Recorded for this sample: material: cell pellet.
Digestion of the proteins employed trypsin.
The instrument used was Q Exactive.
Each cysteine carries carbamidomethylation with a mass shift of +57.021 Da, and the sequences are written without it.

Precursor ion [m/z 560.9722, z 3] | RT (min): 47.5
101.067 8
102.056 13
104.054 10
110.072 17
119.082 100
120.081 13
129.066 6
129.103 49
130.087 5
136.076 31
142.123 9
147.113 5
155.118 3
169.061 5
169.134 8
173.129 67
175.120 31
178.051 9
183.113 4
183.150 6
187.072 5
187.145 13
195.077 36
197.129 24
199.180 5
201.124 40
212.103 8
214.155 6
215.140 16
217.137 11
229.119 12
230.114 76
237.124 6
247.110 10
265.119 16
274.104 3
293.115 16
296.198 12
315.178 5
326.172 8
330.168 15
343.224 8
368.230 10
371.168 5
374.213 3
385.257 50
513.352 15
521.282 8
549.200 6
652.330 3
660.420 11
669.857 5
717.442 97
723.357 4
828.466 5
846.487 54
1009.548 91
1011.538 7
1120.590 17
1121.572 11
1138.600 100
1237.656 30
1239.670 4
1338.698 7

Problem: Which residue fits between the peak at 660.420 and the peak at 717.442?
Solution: The residue matching the gap of 57.022 is glycine (G), residue mass 57.021.

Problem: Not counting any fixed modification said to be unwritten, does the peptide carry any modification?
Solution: No reportable modification.

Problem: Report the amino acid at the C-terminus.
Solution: R (arginine).

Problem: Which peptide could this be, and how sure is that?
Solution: TQITVEYEGFKPIR
How sure: almost certain, 99%

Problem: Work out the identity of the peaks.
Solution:
| m/z | ion |
|---|---|
| 102.056 | imm. E |
| 120.081 | imm. F |
| 136.076 | imm. Y |
| 169.061 | EG-H2O internal |
| 173.129 | TV-CO internal |
| 175.120 | y1 |
| 183.113 | TV-H2O internal |
| 187.072 | EG internal |
| 187.145 | IT-CO internal |
| 197.129 | IT-H2O internal |
| 201.124 | TV internal |
| 212.103 | b2-H2O |
| 215.140 | IT internal |
| 229.119 | VE internal |
| 230.114 | b2 |
| 265.119 | EY-CO internal |
| 293.115 | EY internal |
| 326.172 | b3-NH3 |
| 330.168 | TVE internal |
| 368.230 | y3-NH3 |
| 385.257 | y3 |
| 513.352 | y4 |
| 660.420 | y5 |
| 669.857 | y11²⁺ |
| 717.442 | y6 |
| 828.466 | y7-H2O |
| 846.487 | y7 |
| 1009.548 | y8 |
| 1120.590 | y9-H2O |
| 1121.572 | y9-NH3 |
| 1138.600 | y9 |
| 1237.656 | y10 |
| 1338.698 | y11 |

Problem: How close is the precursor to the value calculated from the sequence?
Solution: Theory gives m/z 560.9700; the error is then +3.9 ppm.

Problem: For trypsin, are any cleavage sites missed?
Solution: No missed sites.

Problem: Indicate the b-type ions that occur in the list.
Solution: b2.